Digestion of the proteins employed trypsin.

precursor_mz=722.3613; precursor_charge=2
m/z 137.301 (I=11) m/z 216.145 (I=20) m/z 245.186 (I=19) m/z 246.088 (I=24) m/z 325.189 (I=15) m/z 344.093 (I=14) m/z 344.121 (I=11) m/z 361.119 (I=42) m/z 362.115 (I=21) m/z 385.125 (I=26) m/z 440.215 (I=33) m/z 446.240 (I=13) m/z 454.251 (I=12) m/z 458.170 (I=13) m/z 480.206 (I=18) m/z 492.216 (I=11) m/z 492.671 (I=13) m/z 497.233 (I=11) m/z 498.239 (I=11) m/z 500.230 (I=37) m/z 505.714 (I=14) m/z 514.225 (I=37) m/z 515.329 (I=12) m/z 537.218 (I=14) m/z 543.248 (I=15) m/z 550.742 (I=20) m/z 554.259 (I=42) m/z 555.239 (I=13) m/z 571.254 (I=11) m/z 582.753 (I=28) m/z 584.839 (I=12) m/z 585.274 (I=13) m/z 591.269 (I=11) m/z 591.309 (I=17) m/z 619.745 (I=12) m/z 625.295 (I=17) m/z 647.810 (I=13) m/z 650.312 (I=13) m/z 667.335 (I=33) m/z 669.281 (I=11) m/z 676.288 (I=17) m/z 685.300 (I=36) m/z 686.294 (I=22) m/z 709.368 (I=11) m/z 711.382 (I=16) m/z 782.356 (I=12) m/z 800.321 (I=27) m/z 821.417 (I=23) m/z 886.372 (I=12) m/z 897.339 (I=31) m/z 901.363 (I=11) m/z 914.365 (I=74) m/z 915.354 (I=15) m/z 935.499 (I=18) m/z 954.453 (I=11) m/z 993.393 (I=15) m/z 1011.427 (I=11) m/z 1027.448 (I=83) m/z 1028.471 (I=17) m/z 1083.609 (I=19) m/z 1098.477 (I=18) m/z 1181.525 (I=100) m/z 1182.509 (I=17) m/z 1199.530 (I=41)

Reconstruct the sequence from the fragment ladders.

With m/z 722.3613 and charge 2+, the precursor has a neutral mass of 1442.708 Da.

Series: b; read from: N-terminus; start: a proton (1.007):
b2 246.088: +245.081 = perhaps M + N (order unknown)
b3 361.119: +115.031 = D
b4 458.170: +97.051 = P
b5 571.254: +113.084 = L/I
b6 685.300: +114.046 = N
b7 800.321: +115.021 = D
b8 914.365: +114.044 = N
b9 1027.448: +113.083 = L/I
b10 1098.477: +71.029 = A
b11 1199.530: +101.053 = T
Subtract the last b ion from the whole peptide (MH+, less water): 226.17 = maybe L/I + L/I

These steps get as far as <245.081>DPLNDNLAT<226.17>, leaving the gaps open. L is written for L/I.

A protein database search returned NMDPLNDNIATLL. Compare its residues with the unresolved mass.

NM accounts for the 245.081 gap (calc. 245.083).
LL accounts for the 226.17 gap (calc. 226.168).
Calculated mass 1442.708 Da; observed 1442.708 Da.

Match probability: 99%
Assignments:
245.186	y2+
246.088	b2+
325.189	int(PLN)
344.093	b3-NH3+
344.121	int(NDN)
361.119	b3+
440.215	int(DPLN)
458.170	b4+
554.259	int(PLNDN)
571.254	b5+
685.300	b6+
800.321	b7+
886.372	a8+
897.339	b8-NH3+
914.365	b8+
1027.448	b9+
1083.609	y10+
1098.477	b10+
1181.525	b11-H2O+
1182.509	b11-NH3+
1199.530	b11+